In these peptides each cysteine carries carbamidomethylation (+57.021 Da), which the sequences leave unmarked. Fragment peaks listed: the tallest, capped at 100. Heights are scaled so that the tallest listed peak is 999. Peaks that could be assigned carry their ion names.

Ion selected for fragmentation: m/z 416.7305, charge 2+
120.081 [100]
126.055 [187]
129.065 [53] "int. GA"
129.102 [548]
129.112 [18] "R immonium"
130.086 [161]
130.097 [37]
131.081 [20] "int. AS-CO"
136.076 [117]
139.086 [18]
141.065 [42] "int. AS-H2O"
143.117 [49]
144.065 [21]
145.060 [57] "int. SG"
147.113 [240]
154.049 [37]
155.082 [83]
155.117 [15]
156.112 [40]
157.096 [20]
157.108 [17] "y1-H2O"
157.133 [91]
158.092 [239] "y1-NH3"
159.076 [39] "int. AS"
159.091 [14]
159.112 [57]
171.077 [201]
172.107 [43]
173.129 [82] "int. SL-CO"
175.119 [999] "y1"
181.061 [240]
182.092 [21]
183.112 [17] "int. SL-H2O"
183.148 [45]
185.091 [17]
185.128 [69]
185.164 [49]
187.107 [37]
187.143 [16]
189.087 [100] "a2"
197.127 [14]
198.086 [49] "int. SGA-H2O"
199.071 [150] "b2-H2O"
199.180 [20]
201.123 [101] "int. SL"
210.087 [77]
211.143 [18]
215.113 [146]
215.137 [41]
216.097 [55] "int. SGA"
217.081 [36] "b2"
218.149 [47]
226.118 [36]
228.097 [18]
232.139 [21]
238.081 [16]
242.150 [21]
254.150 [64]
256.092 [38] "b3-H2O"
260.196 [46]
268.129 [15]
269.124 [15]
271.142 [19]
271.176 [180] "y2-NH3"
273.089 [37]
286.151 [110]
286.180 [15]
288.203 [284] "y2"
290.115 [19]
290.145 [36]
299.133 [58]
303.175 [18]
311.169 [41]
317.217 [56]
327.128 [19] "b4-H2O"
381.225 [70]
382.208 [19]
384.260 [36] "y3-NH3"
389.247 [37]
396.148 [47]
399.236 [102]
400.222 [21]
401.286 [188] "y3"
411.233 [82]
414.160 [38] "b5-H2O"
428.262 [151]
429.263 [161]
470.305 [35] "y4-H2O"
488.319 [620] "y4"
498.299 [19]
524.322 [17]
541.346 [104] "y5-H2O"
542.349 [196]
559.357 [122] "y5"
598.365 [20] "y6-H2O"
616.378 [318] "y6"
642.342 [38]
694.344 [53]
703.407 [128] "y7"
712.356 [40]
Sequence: ESGASLIR 99%
Modifications: none
Error: +1.7 ppm
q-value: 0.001
Protein's organism: Treponema denticola
Observed mass: 831.446 Da
Order taken from the database: none

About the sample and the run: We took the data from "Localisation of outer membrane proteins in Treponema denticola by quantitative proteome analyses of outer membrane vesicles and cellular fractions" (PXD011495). Origin (species): Treponema denticola ATCC 35405. The sample: strain: ATCC 35405. Proteins were cut into peptides with trypsin. Measurements were performed with Q Exactive as the instrument.